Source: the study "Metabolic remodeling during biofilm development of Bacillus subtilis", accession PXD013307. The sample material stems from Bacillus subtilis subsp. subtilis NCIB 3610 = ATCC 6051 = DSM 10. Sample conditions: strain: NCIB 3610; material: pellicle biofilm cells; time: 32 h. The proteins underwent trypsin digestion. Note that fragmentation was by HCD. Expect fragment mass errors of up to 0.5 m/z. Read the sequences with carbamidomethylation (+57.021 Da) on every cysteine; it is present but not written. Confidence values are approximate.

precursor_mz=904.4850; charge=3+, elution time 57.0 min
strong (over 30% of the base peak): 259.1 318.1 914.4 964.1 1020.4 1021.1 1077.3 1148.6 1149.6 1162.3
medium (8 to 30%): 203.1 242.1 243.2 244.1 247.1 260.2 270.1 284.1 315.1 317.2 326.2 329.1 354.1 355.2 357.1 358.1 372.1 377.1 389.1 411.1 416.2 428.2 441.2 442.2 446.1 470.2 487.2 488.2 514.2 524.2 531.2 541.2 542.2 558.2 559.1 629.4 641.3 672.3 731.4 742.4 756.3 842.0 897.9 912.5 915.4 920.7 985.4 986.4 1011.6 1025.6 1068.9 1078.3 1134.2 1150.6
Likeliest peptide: AMDAGIILSNTYHLWLRPGQDIVK
ID confidence: very strong, 98%
Mods: none; Formula: C123H195N33O34S; Error: +2.5 ppm; Backbone bonds with an ion: 13 of 23; Protein: Queuine tRNA-ribosyltransferase (tgt, O32053); Species: Bacillus subtilis; Order not fixed by the main ion series: A1-M2, T11-Y12, H13-W15, P18-K24
Peak annotations: y(7) = 756.3 | y(8) = 912.5 | y(9) = 1025.6 | y(12) 2+ = 731.4 | y(15) 2+ = 920.7 | y(16) 2+ = 964.1 | y(17) 2+ = 1020.4 | y(18) 2+ = 1077.3 | y(20) 2+ = 1162.3 | b(2) = 203.1 | b(3) = 318.1 | b(4) = 389.1 | b(5) = 446.1 | b(6) = 559.1 | b(7) = 672.3 | b(10) = 986.4 | y(6)-H2O = 641.3 | b(6)-H2O = 541.2 | a(6) = 531.2